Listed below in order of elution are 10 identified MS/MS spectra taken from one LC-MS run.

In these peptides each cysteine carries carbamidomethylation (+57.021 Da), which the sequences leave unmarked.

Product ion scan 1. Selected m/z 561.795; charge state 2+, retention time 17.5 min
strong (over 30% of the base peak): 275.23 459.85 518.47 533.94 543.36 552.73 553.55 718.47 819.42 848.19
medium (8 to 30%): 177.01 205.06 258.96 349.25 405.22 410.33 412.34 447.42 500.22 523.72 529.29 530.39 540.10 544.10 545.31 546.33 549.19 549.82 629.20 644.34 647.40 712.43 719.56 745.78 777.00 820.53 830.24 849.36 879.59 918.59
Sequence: GFVTAEGADKK - near certain, 99%
Elemental formula: C49H79N13O17; Calculated mass: 1121.5717 Da; Intensity explained: 49%; Observed mass: 1121.575 Da
Fragment annotation:
  205.06 b2
  275.23 y2
  405.22 b4
  410.33 y8^2+
  459.85 y9^2+
  518.47 y5
  552.73 p-H2O^2+
  644.34 b7-H2O
  647.40 y6
  718.47 y7
  719.56 y7 M+1
  819.42 y8
  820.53 y8 M+1
  918.59 y9

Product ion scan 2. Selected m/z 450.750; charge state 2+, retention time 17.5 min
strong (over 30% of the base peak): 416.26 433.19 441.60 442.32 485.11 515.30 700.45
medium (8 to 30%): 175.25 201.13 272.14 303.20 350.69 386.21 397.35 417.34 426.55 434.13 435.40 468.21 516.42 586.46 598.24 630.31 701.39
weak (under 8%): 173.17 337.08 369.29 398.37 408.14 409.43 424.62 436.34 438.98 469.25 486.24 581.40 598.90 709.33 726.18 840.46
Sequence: AENAVLQR - near certain, 99%
Elemental formula: C37H65N13O13; Calculated mass: 899.4825 Da; Intensity explained: 71%; Observed mass: 899.485 Da
Fragment annotation:
  173.17 a2
  175.25 y1
  201.13 b2
  303.20 y2
  350.69 y6^2+
  369.29 b4-NH3
  386.21 b4
  416.26 y3
  417.34 y3 M+1
  441.60 p-H2O^2+
  468.21 b5-NH3
  469.25 b5-NH3 M+1
  485.11 b5
  486.24 b5 M+1
  515.30 y4
  516.42 y4 M+1
  581.40 b6-NH3
  586.46 y5
  598.24 b6
  700.45 y6
  701.39 y6 M+1
  709.33 b7-NH3

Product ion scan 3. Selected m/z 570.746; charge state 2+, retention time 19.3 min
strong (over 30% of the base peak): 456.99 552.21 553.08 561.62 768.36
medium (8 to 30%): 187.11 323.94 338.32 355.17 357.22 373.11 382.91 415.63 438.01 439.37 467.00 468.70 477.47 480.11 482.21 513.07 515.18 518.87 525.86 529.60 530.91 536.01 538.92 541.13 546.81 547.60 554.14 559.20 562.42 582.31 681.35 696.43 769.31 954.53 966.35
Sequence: DAGESVDEYR - near certain, 99%
Elemental formula: C46H69N13O21; Calculated mass: 1139.4731 Da; Intensity explained: 38%; Observed mass: 1139.477 Da
Fragment annotation:
  187.11 b2
  338.32 y2
  355.17 b4-H2O
  373.11 b4
  559.20 b6
  561.62 p-H2O^2+
  582.31 y4
  681.35 y5
  768.36 y6
  769.31 y6 M+1
  954.53 y8
  966.35 b9

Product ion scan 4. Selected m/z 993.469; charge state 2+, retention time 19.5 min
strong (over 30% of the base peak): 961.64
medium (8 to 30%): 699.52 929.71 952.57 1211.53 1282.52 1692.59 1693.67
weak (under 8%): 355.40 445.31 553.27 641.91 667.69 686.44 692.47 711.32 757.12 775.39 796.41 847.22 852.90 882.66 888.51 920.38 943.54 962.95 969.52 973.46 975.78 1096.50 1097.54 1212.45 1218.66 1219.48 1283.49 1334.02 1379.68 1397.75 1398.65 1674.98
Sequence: SATITDDGESPHPLRDM[Oxidation]K - very likely, 90%
Elemental formula: C81H132N24O32S; Calculated mass: 1984.9160 Da; Intensity explained: 36%; Observed mass: 1984.923 Da
Fragment annotation:
  355.40 b4-H2O
  641.91 y11^2+
  686.44 b7-H2O
  699.52 y12^2+
  711.32 b14^2+
  775.39 y6
  920.38 b17^2+
  1096.50 y9
  1097.54 y9 M+1
  1211.53 b12
  1212.45 b12 M+1
  1282.52 y11
  1283.49 y11 M+1
  1379.68 y12-H2O
  1397.75 y12
  1398.65 y12 M+1
  1692.59 b16
  1693.67 b16 M+1

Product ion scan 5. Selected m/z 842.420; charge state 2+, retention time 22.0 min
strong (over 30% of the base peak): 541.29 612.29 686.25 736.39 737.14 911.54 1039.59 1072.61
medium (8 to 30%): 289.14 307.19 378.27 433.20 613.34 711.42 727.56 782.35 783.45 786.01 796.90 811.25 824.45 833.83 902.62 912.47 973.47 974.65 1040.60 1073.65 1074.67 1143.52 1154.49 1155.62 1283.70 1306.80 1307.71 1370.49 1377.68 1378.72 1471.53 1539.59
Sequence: LVTSEDKEAVAYACK - near certain, 99%
Elemental formula: C72H118N18O26S; Calculated mass: 1682.8185 Da; Intensity explained: 84%; Observed mass: 1682.825 Da
Fragment annotation:
  289.14 y2-H2O
  307.19 y2
  378.27 y3
  541.29 y4
  612.29 y5
  613.34 y5 M+1
  686.25 y12^2+
  711.42 y6
  727.56 y13-H2O^2+
  736.39 y13^2+
  782.35 y7
  783.45 y7 M+1
  786.01 y14^2+
  902.62 b8
  911.54 y8
  912.47 y8 M+1
  973.47 b9
  974.65 b9 M+1
  1039.59 y9
  1040.60 y9 M+1
  1072.61 b10
  1073.65 b10 M+1
  1143.52 b11
  1154.49 y10
  1155.62 y10 M+1
  1283.70 y11
  1306.80 b12
  1307.71 b12 M+1
  1370.49 y12
  1377.68 b13
  1378.72 b13 M+1
  1471.53 y13

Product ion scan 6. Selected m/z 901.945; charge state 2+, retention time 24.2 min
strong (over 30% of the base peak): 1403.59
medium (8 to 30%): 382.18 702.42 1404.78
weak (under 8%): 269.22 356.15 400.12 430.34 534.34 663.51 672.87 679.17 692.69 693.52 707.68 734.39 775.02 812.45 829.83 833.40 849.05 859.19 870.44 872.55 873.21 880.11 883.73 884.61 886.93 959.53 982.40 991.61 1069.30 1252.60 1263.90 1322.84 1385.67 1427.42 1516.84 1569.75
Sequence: GQTIPEADTGVAEASAASK - near certain, 99%
Elemental formula: C74H123N21O31; Calculated mass: 1801.8694 Da; Intensity explained: 72%; Observed mass: 1801.875 Da
Fragment annotation:
  269.22 b3-H2O
  382.18 b4-H2O
  534.34 y6
  693.52 y15-H2O^2+
  702.42 y15^2+
  734.39 y8
  812.45 b8
  833.40 y9
  872.55 y10-H2O
  991.61 y11
  1252.60 b13-NH3
  1385.67 y15-H2O
  1403.59 y15
  1404.78 y15 M+1
  1516.84 y16
  1569.75 b17

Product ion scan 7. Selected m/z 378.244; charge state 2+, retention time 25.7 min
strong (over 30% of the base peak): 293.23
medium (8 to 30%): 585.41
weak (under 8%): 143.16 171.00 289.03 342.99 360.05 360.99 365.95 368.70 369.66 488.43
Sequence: GLPVTIR - very likely, 90%
Elemental formula: C34H62N10O9; Calculated mass: 754.4701 Da; Intensity explained: 90%; Observed mass: 754.473 Da
Fragment annotation:
  143.16 a2
  171.00 b2
  293.23 y5^2+
  585.41 y5

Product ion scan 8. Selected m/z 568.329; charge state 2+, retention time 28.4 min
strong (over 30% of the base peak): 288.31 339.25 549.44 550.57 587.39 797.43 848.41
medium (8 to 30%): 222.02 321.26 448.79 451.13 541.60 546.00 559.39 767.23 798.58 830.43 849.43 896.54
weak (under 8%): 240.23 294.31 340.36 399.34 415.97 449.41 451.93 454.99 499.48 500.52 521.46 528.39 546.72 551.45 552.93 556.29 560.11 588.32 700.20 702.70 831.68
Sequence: [Gln->pyro-Glu]-QKVPIPSDLR - near certain, 99%
Elemental formula: C51H86N14O15; Calculated mass: 1134.6397 Da; Intensity explained: 81%; Observed mass: 1134.643 Da
Fragment annotation:
  222.02 b2-H2O
  240.23 b2
  288.31 y2
  294.31 y5^2+
  321.26 b3-H2O
  339.25 b3
  399.34 y7^2+
  448.79 y8^2+
  521.46 a5
  549.44 b5
  550.57 b5 M+1
  559.39 p-H2O^2+
  587.39 y5
  588.32 y5 M+1
  797.43 y7
  798.58 y7 M+1
  830.43 b8-H2O
  848.41 b8
  849.43 b8 M+1
  896.54 y8

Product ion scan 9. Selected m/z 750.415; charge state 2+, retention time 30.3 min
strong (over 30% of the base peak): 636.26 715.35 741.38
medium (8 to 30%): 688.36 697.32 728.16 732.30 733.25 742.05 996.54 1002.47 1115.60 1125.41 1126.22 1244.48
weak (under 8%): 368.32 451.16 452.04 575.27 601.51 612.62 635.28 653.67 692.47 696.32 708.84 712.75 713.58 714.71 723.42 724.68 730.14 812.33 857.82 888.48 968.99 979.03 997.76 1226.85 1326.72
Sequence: VREINEALAEISR - near certain, 99%
Elemental formula: C63H110N20O22; Calculated mass: 1498.8104 Da; Intensity explained: 23%; Observed mass: 1498.815 Da
Fragment annotation:
  575.27 y5
  688.36 y6
  723.42 b6-H2O
  812.33 b7
  888.48 y8
  996.54 b9
  1002.47 y9
  1115.60 y10
  1125.41 b10
  1126.22 b10 M+1
  1244.48 y11

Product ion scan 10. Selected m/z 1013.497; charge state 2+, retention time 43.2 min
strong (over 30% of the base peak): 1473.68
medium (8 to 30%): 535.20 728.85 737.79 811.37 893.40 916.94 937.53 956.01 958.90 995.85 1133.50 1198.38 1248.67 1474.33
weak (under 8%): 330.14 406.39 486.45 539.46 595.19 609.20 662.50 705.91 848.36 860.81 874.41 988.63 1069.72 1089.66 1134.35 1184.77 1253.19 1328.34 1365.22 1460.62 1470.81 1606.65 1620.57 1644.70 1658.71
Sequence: TGCSFPQDPVM[Oxidation]QLFAAIK - very likely, 90%
Elemental formula: C90H140N22O27S2; Calculated mass: 2024.9700 Da; Intensity explained: 61%; Observed mass: 2024.979 Da
Fragment annotation:
  406.39 b4
  535.20 b5-H2O
  662.50 y6
  728.85 y13-H2O^2+ or y13-NH3^2+
  737.79 y13^2+
  811.37 y14^2+
  893.40 b8
  937.53 y8
  1089.66 b10
  1133.50 y10
  1134.35 y10 M+1
  1248.67 y11
  1460.62 b13-NH3
  1473.68 y13
  1606.65 b14-H2O

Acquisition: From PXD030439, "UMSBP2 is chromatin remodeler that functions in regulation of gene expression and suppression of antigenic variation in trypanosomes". Sample species: Trypanosoma brucei. The study examines whether the Trypanosoma brucei zinc-finger protein UMSBP2 acts as a chromatin remodeler. Proteins binding UMSBP2 were captured from cell lysate on an affinity column carrying UMSBP2, eluted with high salt, separated by SDS-PAGE, and gel bands were identified by LC-MS/MS. The sample: material: cell lysate; treatment: affinity pull-down with TbUMSBP2 bait; extract: high-salt eluate, SDS-PAGE gel band, tryptic digest. The proteins were cleaved with trypsin. Acquired on LTQ Orbitrap with CID. Fragment masses are of low resolution, good to about 0.5 m/z.